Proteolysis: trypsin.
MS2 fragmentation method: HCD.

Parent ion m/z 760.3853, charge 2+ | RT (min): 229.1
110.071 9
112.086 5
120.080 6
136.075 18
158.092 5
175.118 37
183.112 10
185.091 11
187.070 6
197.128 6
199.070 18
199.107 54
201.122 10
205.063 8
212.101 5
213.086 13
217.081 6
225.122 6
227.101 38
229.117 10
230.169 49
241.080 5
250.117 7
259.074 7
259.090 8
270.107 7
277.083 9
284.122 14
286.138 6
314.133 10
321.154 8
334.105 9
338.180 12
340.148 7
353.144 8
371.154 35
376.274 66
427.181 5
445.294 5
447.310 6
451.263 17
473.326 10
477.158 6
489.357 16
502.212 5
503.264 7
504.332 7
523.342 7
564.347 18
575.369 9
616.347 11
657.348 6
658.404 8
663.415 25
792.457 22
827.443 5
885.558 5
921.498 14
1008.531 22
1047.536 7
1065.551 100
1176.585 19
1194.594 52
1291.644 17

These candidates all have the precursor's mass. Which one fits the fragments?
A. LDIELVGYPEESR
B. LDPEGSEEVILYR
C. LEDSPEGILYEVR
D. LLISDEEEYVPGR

Candidate B. Matched b and y ions by option: 3 for A, 12 for B, 2 for C and 1 for D.

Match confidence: 0.99
Fragment matches:
- y1, 175.118
- y2, 338.180
- y3, 451.263
- y4, 564.347
- y5, 663.415
- y6, 792.457
- y7, 921.498
- y8, 1008.531
- y9, 1065.551
- y10, 1194.594
- y11, 1291.644
- b2, 229.117
- y1-NH3, 158.092
- y2-NH3, 321.154
- y9-H2O, 1047.536
- y10-H2O, 1176.585
- a2, 201.122
- internal DP-CO, 185.091
- internal EG, 187.070
- internal SE-H2O, 199.070
- internal PE-CO, 199.107
- internal DP, 213.086
- internal SE, 217.081
- internal PE, 227.101
- internal EE-H2O, 241.080
- internal EE, 259.090
- internal PEG, 284.122
- internal PEGS, 371.154
- R-NH3 immonium, 112.086
- Y immonium, 136.075